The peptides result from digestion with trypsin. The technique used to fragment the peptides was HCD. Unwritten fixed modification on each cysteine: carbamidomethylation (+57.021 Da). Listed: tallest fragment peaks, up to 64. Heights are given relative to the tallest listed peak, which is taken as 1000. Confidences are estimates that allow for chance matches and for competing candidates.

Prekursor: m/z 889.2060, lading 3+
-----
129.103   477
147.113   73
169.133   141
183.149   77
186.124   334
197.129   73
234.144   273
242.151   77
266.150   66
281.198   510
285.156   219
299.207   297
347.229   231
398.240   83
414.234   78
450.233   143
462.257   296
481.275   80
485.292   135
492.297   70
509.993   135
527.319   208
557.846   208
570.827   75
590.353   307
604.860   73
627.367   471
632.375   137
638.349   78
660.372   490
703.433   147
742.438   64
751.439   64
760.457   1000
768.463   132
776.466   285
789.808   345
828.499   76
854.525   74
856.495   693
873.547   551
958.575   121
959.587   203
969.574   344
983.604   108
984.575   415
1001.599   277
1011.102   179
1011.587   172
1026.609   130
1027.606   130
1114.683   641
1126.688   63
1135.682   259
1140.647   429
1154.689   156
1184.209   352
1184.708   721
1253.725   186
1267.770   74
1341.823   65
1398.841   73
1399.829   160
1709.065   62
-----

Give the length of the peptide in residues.
26 residues.

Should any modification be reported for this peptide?
None to report.

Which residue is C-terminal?
Lysine, symbol K.

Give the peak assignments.
147.113 is y1; 234.144 is y2; 347.229 is y3; 462.257 is y4; 590.353 is y5; 703.433 is y6; 760.457 is y7; 873.547 is y8; 1001.599 is y9; 1114.683 is y10; 557.846 is y10^2+; 1341.823 is y12; 1398.841 is y13; 854.525 is y16^2+; 959.587 is y18^2+; 1135.682 is y22^2+; 1184.209 is y23^2+; 789.808 is y23^3+; 186.124 is b2; 299.207 is b3; 958.575 is b10; 1154.689 is b12; 1267.770 is b13; 776.466 is b16^2+; 129.103 is y1-H2O; 742.438 is y7-H2O; 983.604 is y9-H2O; 984.575 is y9-NH3; 492.297 is y9-H2O^2+; 1126.688 is y22-H2O^2+; 281.198 is b3-H2O; 169.133 is internal-PV-CO; 197.129 is internal-PV; 242.151 is internal-LQ; 285.156 is internal-IGN; 398.240 is internal-IGNI; 414.234 is internal-GIKD; 450.233 is internal-PPGPT; 481.275 is internal-PVIGN; 1184.708 is y23^2+ 13C

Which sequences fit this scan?
GKLPPGPTPLPVIGNILQIGIKDISK (confidence 0.99)